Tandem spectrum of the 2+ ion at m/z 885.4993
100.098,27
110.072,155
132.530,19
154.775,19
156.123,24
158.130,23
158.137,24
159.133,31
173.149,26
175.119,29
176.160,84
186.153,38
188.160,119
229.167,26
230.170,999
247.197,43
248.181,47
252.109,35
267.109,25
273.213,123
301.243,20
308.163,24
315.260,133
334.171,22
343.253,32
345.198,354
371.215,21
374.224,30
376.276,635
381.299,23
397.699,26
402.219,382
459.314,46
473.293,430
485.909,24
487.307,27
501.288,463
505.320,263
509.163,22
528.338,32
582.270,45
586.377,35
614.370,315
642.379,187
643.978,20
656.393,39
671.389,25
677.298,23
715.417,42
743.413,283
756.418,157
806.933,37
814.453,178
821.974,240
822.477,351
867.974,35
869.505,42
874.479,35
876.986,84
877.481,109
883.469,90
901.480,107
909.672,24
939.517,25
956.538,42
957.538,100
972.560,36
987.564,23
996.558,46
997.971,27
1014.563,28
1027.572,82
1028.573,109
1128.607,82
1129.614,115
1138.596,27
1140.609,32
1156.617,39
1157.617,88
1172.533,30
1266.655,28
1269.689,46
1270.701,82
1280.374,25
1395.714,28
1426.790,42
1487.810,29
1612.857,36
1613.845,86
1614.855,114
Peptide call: [+229.1629]-DGVIEASINHEK[+229.1629] - 99%
Chemical formula: C71[13C]8H130N18[15N]2O25; Precursor error: +6.5 ppm; Share of listed intensity explained: 66%; Protein match: 26S proteasome non-ATPase regulatory subunit 3 (Psmd3, P14685); Protein positions: 440-451; Measured neutral mass: 1768.984 Da; Residues the ladder does not order: none
Marked peaks: 376.276 is y1 +K[+229.1629] | 505.320 is y2 +E | 642.379 is y3 +H | 756.418 is y4 +N | 869.505 is y5 +I | 956.538 is y6 +S | 1027.572 is y7 +A | 1156.617 is y8 +E | 1269.689 is y9 +I | 345.198 is b1 +[+229.1629]-D | 402.219 is b2 +G | 501.288 is b3 +V | 614.370 is b4 +I | 743.413 is b5 +E | 814.453 is b6 +A | 901.480 is b7 +S | 1014.563 is b8 +I | 1128.607 is b9 +N | 487.307 is y2-H2O | 939.517 is y6-NH3 | 1138.596 is y8-H2O | 883.469 is b7-H2O | 996.558 is b8-H2O | 374.224 is a2 | 473.293 is a3 | 586.377 is a4 | 715.417 is a5 | 876.986 is p-NH3 2+ | 252.109 is NH internal | 267.109 is HE internal | 110.072 is Imm-H | 230.170 is whole tag | 877.481 is p-NH3 2+ M+1

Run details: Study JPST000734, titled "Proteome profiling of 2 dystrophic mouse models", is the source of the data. Sample origin: Mus musculus. Sample details: strain: C57BL/6 background; material: tibialis anterior muscle; health: mixed: healthy and Duchenne muscular dystrophy models; time: 16 weeks of age; multiplexed genotypes: wild type, mdx, mdx52 (3 mice each); fraction: IEF fraction 56. Proteolysis was carried out with trypsin. How were the spectra acquired? On Q Exactive, using HCD.